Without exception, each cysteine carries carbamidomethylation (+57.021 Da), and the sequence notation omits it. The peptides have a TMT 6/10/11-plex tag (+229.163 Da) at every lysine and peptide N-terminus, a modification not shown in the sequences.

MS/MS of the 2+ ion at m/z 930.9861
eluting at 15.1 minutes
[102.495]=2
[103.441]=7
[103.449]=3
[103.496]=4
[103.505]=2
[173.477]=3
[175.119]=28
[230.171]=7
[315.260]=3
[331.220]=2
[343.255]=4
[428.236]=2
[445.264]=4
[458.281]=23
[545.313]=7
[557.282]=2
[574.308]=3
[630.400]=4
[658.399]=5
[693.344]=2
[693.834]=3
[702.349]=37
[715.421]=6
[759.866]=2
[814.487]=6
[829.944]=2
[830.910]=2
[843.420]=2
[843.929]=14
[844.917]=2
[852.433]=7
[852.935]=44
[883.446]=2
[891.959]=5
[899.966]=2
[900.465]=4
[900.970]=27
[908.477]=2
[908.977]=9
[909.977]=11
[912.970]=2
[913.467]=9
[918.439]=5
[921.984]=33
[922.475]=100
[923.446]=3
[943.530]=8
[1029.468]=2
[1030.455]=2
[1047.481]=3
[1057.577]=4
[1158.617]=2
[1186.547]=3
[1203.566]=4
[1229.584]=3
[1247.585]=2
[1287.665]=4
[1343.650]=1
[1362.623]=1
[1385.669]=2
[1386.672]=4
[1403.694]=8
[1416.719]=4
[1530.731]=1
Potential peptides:
1. LDSIGVENTEENRR (confidence 0.99)
Modified residues: only the fixed ones
Calculated monoisotopic mass: 1859.9540 Da
Error: +2.0 ppm
Share of listed intensity explained: 68%
Cleavages seen: 13 of 13
Order taken from the database: none
Explained peaks:
[102.495]=2 <unassigned>
[103.441]=7 <unassigned>
[103.449]=3 <unassigned>
[103.496]=4 <unassigned>
[103.505]=2 <unassigned>
[173.477]=3 <unassigned>
[175.119]=28 <y1>
[230.171]=7 <whole tag>
[315.260]=3 <a1>
[331.220]=2 <y2>
[343.255]=4 <b1>
[428.236]=2 <y3-NH3>
[445.264]=4 <y3>
[458.281]=23 <b2>
[545.313]=7 <b3>
[557.282]=2 <y4-NH3>
[574.308]=3 <y4>
[630.400]=4 <a4>
[658.399]=5 <b4>
[693.344]=2 <y12-H2O²⁺>
[693.834]=3 <y12-NH3²⁺>
[702.349]=37 <y12²⁺>
[715.421]=6 <b5>
[759.866]=2 <y13²⁺>
[814.487]=6 <b6>
[829.944]=2 <unassigned>
[830.910]=2 <unassigned>
[843.420]=2 <unassigned>
[843.929]=14 <b13²⁺>
[844.917]=2 <unassigned>
[852.433]=7 <unassigned>
[852.935]=44 <unassigned>
[883.446]=2 <unassigned>
[891.959]=5 <unassigned>
[899.966]=2 <unassigned>
[900.465]=4 <unassigned>
[900.970]=27 <unassigned>
[908.477]=2 <unassigned>
[908.977]=9 <unassigned>
[909.977]=11 <unassigned>
[912.970]=2 <unassigned>
[913.467]=9 <unassigned>
[918.439]=5 <y7>
[921.984]=33 <precursor-H2O²⁺>
[922.475]=100 <precursor-NH3²⁺>
[923.446]=3 <unassigned>
[943.530]=8 <b7>
[1029.468]=2 <y8-H2O>
[1030.455]=2 <y8-NH3>
[1047.481]=3 <y8>
[1057.577]=4 <b8>
[1158.617]=2 <b9>
[1186.547]=3 <y10-NH3>
[1203.566]=4 <y10>
[1229.584]=3 <unassigned>
[1247.585]=2 <unassigned>
[1287.665]=4 <b10>
[1343.650]=1 <unassigned>
[1362.623]=1 <unassigned>
[1385.669]=2 <y12-H2O>
[1386.672]=4 <y12-NH3>
[1403.694]=8 <y12>
[1416.719]=4 <b11>
[1530.731]=1 <unassigned>

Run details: The biological source of the sample is Chlamydomonas reinhardtii. Conditions of this sample: material: extracellular vesicles from culture medium. Protein digestion was performed with trypsin. MS instrument: Orbitrap Fusion | fragmentation: HCD.